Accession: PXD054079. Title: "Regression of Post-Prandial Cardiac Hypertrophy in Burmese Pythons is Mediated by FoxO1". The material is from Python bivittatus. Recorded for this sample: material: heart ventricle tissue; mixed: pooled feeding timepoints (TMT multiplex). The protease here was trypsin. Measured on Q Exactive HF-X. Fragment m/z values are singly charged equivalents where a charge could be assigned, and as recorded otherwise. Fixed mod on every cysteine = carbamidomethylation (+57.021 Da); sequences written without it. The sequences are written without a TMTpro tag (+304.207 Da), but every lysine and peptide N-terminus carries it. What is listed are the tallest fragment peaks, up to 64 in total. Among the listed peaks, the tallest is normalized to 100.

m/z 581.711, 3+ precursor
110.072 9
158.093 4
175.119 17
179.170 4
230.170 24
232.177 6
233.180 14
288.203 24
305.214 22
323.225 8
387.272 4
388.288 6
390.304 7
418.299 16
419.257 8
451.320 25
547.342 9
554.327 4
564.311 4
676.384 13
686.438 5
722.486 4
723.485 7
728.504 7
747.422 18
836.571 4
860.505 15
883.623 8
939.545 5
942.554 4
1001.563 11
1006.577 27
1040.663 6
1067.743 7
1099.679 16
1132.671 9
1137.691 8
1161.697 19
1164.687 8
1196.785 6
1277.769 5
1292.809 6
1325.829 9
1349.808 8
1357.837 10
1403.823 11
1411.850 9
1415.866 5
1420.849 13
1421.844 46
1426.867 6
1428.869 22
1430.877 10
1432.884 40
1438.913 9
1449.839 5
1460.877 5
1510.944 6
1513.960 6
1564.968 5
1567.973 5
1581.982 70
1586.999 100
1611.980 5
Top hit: IEEAIKK - 60%; else LEEALKK - 30%; else LEEAIKK - 5%
Observed mass: 1742.111 Da
Marked peaks for the first candidate:
ion	m/z
tag ion	305.214
a1	390.304
b1	418.299
y1	451.320
b2	547.342
b3	676.384
b4	747.422
b5	860.505
y2	883.623
y4	1067.743
y5	1196.785
b6	1292.809
y6	1325.829